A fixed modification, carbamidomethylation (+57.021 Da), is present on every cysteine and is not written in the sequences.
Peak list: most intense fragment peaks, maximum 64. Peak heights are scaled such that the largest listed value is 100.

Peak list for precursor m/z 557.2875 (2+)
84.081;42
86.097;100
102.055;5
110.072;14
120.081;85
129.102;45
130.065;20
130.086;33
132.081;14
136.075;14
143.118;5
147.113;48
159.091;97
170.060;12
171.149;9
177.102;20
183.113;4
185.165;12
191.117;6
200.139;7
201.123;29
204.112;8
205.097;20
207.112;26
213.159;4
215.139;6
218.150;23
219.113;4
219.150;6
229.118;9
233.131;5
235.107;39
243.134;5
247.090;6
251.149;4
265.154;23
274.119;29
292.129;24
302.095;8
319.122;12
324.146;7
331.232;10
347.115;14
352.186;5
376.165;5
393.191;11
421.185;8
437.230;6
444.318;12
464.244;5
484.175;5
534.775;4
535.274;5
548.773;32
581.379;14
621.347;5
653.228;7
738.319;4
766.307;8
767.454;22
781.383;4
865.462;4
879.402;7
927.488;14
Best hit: WCWHLLAK [firm]
Formula: C54H76N14O10S
Calculated monoisotopic mass: 1112.5590 Da
Share of listed intensity explained: 54%
Protein's organism: Homo sapiens
Order taken from the database: none
Fragment ions:
84.081 → K-NH3 immonium
86.097 → L/I immonium
110.072 → H immonium
129.102 → y1-H2O
130.086 → y1-NH3
147.113 → y1
159.091 → W immonium
200.139 → y2-H2O
201.123 → y2-NH3
218.150 → y2
251.149 → HL internal
319.122 → a2
324.146 → WH internal
331.232 → y3
347.115 → b2
437.230 → WHL internal
444.318 → y4
464.244 → y7²⁺
484.175 → CWH internal
548.773 → p-NH3²⁺
581.379 → y5
767.454 → y6
927.488 → y7

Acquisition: Sample organism: Homo sapiens. The sample: material: peripheral blood mononuclear cell nuclear extract; treatment: none (nuclear proteome); extract: nuclear extract, FASP digest; method: label-free, SAX fractionation; fraction: SAX pH 6. Proteins were subjected to digestion with trypsin. Fragmentation type: HCD.